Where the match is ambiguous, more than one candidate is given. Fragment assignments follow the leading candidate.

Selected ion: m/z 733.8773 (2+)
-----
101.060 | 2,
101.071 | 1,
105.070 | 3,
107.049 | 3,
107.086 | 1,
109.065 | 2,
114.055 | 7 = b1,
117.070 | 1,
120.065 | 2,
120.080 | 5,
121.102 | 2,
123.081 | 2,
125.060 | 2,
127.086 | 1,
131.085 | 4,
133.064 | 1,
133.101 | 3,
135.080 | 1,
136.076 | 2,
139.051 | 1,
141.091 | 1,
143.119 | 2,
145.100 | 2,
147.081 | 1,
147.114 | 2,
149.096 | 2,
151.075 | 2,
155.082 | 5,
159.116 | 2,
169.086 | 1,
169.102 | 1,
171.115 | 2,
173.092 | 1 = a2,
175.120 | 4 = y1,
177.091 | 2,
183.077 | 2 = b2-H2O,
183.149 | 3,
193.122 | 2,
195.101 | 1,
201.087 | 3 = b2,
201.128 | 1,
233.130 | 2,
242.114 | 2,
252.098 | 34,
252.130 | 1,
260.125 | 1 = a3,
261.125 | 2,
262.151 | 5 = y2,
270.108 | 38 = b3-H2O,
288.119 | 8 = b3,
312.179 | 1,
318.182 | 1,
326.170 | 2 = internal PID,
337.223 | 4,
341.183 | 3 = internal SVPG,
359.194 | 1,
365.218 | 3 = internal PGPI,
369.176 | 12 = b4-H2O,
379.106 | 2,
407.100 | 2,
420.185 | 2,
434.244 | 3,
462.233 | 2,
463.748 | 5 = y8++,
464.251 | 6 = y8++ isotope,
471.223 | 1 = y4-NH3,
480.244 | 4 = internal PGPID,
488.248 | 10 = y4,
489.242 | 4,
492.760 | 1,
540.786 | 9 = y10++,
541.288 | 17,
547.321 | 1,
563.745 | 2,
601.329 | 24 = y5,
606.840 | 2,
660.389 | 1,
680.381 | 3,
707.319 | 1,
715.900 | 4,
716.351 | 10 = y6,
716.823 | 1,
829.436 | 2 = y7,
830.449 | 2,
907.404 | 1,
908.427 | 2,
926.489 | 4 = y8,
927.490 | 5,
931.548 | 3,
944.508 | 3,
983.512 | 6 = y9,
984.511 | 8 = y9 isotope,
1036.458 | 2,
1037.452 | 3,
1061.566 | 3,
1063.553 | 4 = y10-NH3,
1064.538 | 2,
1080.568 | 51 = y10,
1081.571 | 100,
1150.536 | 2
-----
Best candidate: (ac)-ASSVPGPIDLPESR
Probability correct: 0.99
Elemental formula: C63H103N17O23; Calculated mass: 1465.7413 Da; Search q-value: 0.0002; From protein: Sideroflexin FSF1 (FSF1, Q12029); Protein's organism: Saccharomyces cerevisiae

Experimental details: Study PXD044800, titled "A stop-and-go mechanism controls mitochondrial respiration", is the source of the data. Sampled organism(s): Saccharomyces cerevisiae. Sample details: material: mitochondria. Digestion was done with trypsin. These spectra were measured on Orbitrap Exploris 480.